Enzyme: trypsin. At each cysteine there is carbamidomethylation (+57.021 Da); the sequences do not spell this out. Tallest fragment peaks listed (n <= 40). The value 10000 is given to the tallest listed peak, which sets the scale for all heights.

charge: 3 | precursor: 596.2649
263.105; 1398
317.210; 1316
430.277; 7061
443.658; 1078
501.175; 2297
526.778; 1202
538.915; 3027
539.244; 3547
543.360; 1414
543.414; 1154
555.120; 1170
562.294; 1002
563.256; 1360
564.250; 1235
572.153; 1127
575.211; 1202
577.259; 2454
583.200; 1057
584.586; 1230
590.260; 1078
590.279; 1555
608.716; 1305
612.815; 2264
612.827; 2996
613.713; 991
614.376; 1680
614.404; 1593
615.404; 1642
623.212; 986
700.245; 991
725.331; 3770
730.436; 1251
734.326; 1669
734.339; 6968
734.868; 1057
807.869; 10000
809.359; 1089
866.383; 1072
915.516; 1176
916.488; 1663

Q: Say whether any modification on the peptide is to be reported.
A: Yes. Modification(s): phosphorylation on Y4.

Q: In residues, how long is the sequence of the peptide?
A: It has 16 residues.

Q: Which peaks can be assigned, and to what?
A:
- y4, 430.277
- y5, 543.360
- y6, 614.404
- y10 2+, 526.778
- y11 2+, 562.294
- y12 2+, 612.815
- y13 2+, 734.339
- y14 2+, 807.869
- y14 3+, 538.915
- y15 3+, 577.259
- y13-H2O 2+, 725.331
- b11-H2O 2+, 613.713
- precursor-H2O 3+, 590.260
- internal DF, 263.105
- y14 3+ isotope, 539.244

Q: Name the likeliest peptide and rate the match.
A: GDFY[+79.9663]TAHGEDALLAAR
Conf.: 99%